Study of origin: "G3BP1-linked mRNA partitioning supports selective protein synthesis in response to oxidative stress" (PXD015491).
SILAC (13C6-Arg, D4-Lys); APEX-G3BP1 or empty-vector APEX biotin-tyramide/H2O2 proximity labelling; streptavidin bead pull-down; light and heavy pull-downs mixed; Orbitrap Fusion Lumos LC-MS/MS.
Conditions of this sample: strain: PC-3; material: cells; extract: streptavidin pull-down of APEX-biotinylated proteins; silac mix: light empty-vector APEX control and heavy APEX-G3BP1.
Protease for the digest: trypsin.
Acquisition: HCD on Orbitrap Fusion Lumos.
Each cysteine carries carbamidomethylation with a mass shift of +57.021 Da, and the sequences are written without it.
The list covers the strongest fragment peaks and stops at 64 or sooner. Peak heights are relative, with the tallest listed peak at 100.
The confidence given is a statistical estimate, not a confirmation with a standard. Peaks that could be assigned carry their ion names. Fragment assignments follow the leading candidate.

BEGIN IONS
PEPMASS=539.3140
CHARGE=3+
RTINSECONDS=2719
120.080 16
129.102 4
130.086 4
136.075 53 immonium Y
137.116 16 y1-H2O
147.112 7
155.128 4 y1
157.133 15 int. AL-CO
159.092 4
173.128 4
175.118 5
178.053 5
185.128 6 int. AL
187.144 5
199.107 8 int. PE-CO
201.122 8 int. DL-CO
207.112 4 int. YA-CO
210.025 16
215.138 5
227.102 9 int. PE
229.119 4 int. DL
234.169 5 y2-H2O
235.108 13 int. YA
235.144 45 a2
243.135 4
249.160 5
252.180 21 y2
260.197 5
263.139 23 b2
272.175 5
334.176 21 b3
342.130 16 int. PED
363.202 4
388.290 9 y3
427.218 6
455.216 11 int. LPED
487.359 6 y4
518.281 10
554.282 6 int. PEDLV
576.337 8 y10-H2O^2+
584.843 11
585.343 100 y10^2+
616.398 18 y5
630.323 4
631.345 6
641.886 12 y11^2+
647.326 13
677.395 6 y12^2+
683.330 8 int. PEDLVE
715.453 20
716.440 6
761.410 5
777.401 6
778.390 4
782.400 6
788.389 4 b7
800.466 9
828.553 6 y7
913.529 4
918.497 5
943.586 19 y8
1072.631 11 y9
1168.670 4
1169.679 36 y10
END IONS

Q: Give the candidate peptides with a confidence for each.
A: VYALPEDLVEVK(+8.01)PK(+8.01)
ID confidence: 99%
Next best: none